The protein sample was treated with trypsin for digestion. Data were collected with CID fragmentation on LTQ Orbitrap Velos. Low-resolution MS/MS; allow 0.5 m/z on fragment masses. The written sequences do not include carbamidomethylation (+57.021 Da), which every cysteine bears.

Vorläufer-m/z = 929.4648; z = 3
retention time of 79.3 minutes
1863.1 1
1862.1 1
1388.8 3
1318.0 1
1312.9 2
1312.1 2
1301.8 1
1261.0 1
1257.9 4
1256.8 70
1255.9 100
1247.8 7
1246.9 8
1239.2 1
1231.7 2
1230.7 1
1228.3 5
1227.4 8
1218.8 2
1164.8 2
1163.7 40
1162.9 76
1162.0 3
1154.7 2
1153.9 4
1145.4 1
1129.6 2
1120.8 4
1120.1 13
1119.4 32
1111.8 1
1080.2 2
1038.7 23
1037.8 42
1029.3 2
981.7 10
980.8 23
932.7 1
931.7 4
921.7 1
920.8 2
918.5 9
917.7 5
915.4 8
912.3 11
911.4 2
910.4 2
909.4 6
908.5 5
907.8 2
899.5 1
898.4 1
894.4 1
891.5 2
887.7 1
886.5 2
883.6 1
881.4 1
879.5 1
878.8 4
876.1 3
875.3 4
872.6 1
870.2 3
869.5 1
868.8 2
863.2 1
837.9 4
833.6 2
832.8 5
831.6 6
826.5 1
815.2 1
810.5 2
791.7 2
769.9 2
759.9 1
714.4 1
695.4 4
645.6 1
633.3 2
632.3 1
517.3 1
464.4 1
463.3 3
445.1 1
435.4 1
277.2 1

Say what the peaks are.
ion	m/z
y9	1129.6
y12	1388.8
y17²⁺	980.8
y18²⁺	1037.8
y19²⁺	1119.4
y20²⁺	1162.9
y21²⁺	1227.4
y22²⁺	1255.9
y23³⁺	875.3
b4	463.3
b8-H2O	908.5
b8-NH3	909.4
b4 13C	464.4
b8-NH3 13C	910.4

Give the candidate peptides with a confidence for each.
YLGESYNVPVFESATNEQIQEKLK 0.99

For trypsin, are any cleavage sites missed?
Uncut after K22; total 1.